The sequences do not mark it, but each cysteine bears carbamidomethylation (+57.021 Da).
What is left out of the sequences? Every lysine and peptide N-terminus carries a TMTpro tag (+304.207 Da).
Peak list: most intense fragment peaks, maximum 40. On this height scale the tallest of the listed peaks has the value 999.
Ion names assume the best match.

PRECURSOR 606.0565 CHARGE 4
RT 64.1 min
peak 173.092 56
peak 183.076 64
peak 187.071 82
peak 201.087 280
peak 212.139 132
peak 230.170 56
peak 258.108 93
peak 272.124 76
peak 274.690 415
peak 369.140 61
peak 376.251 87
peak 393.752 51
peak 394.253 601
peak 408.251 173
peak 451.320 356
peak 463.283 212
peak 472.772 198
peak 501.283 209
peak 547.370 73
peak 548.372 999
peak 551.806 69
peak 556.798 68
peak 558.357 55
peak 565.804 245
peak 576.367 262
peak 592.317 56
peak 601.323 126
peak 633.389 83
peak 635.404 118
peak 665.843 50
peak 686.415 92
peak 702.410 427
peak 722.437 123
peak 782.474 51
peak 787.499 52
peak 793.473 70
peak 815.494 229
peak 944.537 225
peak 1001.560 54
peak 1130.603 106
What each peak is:
451.320 → y1
548.372 → y2
274.690 → y2^2+
635.404 → y3
722.437 → y4
793.473 → y5
376.251 → b1
463.283 → b2
576.367 → b3
633.389 → b4
558.357 → b3-H2O
702.410 → b5-H3PO4
815.494 → b6-H3PO4
944.537 → b7-H3PO4
1001.560 → b8-H3PO4
1130.603 → b9-H3PO4
173.092 → internal EA-CO
183.076 → internal EA-H2O
187.071 → internal EG
201.087 → internal EA
258.108 → internal GEA
272.124 → internal AEA
ID: ASLGS(ph)LEGEAEAEASSPK
Confidence: confident
Mods: phosphorylation on S5; Elemental formula: C87[13C]14H168N21[15N]4O40P; Calculated monoisotopic mass: 2420.1969 Da; Species: Homo sapiens

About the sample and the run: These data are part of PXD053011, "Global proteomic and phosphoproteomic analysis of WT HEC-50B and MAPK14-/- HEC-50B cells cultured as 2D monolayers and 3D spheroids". The specimen is from Homo sapiens. Conditions of this sample: strain: HEC-50B; material: cells; time: 12 days culture; extract: phosphopeptides (Fe-NTA enrichment); mixed conditions: wild type and MAPK14 knockout, 2D monolayer and 3D spheroid; fraction: 1. Protein digestion was performed with trypsin. Spectra from Orbitrap Exploris 480, fragmentation method HCD.